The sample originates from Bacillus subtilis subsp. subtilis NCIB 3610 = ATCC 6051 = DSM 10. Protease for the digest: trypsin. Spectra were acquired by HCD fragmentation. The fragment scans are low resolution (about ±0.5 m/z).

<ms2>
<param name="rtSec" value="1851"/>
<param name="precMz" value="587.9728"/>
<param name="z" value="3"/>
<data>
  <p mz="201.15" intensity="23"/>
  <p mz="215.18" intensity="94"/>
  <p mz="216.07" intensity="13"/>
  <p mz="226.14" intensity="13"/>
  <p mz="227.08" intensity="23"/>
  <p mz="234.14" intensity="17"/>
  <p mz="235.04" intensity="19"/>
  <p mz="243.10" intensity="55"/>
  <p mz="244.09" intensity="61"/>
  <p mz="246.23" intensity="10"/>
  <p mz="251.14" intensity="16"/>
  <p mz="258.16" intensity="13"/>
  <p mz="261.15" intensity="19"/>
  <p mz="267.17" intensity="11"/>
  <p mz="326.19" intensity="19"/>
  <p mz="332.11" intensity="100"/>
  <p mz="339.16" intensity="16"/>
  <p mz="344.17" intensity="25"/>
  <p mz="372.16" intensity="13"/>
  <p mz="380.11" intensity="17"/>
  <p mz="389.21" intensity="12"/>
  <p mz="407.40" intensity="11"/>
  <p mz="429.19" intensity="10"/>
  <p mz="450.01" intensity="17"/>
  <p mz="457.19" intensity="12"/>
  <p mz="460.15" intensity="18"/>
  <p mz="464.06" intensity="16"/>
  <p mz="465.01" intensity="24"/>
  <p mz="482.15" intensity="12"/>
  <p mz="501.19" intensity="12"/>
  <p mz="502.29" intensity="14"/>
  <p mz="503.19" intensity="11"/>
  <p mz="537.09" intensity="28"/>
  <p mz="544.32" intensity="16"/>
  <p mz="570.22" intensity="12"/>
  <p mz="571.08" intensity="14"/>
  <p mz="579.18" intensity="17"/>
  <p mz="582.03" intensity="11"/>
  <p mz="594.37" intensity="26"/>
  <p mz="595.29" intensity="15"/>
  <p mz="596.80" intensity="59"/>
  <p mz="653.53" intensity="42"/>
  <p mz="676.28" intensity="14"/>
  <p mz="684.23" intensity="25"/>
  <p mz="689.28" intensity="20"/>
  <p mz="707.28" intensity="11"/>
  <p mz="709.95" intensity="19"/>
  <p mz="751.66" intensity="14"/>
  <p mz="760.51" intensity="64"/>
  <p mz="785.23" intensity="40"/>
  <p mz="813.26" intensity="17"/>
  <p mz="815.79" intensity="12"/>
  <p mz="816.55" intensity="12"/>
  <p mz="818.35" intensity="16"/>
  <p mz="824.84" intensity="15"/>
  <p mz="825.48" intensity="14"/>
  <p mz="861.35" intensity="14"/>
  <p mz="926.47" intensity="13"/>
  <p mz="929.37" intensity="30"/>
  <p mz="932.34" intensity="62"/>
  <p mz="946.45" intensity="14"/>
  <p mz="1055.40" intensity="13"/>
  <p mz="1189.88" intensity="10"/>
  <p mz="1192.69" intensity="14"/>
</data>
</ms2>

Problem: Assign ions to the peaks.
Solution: 235.04 [y2]; 332.11 [y3]; 460.15 [y4]; 676.28 [y6]; 813.26 [y7]; 407.40 [y7 2+]; 926.47 [y8]; 1055.40 [y9]; 596.80 [y10 2+]; 653.53 [y11 2+]; 709.95 [y12 2+]; 760.51 [y13 2+]; 824.84 [y14 2+]; 243.10 [b2]; 344.17 [b3]; 457.19 [b4]; 707.28 [b6]; 326.19 [b3-H2O]; 215.18 [a2]; 582.03 [precursor-H2O 3+]

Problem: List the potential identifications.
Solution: IETLIHELHSEKPSE (high)

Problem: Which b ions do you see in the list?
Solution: b2, b3, b4 and b6.

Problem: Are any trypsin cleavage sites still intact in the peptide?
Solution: There are none.